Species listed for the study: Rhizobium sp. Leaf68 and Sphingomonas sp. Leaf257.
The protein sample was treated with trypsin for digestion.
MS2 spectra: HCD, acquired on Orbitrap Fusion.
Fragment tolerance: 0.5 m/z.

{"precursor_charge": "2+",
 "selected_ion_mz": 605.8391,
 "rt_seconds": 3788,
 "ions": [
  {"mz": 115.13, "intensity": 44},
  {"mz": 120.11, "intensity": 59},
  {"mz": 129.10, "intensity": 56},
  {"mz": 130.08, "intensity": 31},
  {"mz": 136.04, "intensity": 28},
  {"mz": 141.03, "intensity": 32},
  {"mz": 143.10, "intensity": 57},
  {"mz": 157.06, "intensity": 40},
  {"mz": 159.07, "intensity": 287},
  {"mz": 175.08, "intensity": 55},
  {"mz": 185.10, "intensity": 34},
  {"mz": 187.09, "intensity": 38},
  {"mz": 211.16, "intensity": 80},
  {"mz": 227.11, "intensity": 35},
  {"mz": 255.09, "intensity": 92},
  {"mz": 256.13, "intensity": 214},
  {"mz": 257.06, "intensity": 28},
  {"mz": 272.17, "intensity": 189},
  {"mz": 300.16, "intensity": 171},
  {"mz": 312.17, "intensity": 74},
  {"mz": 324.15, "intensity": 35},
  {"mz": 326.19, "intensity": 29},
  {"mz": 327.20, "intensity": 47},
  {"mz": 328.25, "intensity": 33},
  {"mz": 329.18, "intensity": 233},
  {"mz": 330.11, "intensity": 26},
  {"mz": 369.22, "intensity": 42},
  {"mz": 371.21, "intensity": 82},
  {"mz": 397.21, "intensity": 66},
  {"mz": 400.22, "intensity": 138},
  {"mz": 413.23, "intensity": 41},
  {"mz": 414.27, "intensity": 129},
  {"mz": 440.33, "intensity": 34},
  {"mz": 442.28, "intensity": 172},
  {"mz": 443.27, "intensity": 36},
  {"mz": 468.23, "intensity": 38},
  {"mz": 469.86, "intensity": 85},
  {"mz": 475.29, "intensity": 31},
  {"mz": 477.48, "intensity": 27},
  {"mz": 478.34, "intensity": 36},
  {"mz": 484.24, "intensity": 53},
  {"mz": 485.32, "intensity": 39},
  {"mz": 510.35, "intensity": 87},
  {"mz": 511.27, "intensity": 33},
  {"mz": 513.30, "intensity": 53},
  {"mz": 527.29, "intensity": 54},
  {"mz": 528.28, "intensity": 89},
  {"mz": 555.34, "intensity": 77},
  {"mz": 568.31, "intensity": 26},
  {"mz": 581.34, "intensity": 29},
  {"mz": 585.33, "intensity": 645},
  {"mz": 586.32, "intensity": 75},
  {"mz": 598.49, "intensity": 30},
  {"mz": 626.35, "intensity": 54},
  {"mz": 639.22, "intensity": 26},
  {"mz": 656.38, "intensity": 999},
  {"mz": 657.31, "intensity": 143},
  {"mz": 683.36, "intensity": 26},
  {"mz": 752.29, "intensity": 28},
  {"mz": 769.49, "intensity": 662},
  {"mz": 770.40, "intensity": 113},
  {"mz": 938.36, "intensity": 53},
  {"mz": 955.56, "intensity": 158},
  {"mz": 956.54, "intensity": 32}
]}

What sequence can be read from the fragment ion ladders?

The precursor's neutral mass is 1209.664 Da, given m/z 605.8391 and charge 2+.

y series, read from the C-terminus, beginning at water plus a proton (19.018):
y1 175.08: +156.06 = R
y3 329.18: +154.10 = possibly G + P
y4 400.22: +71.04 = A
y5 528.28: +128.06 = K/Q
y6 585.33: +57.05 = G
y7 656.38: +71.05 = A
y8 769.49: +113.11 = L/I
y9 955.56: +186.07 = W
Taking the last y ion from MH+ leaves 255.11 = possibly R + V

Reading the b ions from the N-terminus, with a proton (1.007) as the start:
b2 143.10: +142.09 = possibly A + A
b3 256.13: +113.03 = L/I
b4 442.28: +186.15 = W
b5 555.34: +113.06 = L/I
b6 626.35: +71.01 = A
b7 683.36: +57.01 = G

The steps fix (142.09 Da)LWLAG(K/Q)A(154.10 Da)R, where a mass stands for residues that they leave open. Read L as L or I.

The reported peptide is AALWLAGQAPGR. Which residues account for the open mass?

Gap 142.09 -> AA (142.074)
Gap 154.10 -> PG (154.074)
Whole peptide: calculated 1209.662 Da, measured 1209.664.

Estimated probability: 98%
What each peak is:
a2	115.13
b2	143.10
immonium W	159.07
y1	175.08
b3	256.13
y3-NH3	312.17
y3	329.18
y4	400.22
a4	414.27
b4	442.28
b4 isotope	443.27
y9²⁺	478.34
y5-H2O	510.35
a5	527.29
y5	528.28
b5	555.34
y6-NH3	568.31
y6	585.33
y6 isotope	586.32
b6	626.35
y7	656.38
y7 isotope	657.31
b7	683.36
y8	769.49
y8 isotope	770.40
y9	955.56
y9 isotope	956.54